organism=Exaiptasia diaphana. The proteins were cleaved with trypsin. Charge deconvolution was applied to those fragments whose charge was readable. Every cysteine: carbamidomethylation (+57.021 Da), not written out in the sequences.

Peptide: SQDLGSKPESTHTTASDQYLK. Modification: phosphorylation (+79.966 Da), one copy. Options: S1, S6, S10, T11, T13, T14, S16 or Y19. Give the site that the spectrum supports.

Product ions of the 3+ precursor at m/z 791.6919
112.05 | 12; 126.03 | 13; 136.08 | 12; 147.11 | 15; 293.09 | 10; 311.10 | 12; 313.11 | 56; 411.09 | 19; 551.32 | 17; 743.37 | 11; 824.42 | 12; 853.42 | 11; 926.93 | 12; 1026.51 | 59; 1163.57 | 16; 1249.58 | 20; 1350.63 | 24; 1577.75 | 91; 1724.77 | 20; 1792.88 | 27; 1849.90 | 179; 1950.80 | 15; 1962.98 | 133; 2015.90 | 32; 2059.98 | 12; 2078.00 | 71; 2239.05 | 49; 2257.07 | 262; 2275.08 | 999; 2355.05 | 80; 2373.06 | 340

With the modification at S1, the peptide reads S[Phospho]QDLGSKPESTHTTASDQYLK. The modification must be on S1, not on S6, to fit y17 at 1849.90, y18 at 1962.98 and y19 at 2078.00. When tested against y14 at 1577.75, y17 at 1849.90 and y18 at 1962.98, the placement at S1 holds and the placement at S10 does not. Placement on S1 fits y14 at 1577.75, y17 at 1849.90 and y18 at 1962.98; placement on T11 does not.

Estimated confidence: 99%
Fragment assignments: precursor 2373.06, y17 1849.90, y18 1962.98, y14 1577.75, y19 2078.00, y9 1026.51, b3-98 313.11, b19-98 2015.90, y16 1792.88, b13-98 1350.63, b17-98 1724.77, b12-98 1249.58, b3 411.09, y4 551.32, y10 1163.57, b18 1950.80, y1 147.11, y19-18 2059.98, imm. Y 136.08, y7 824.42, y15^2 853.42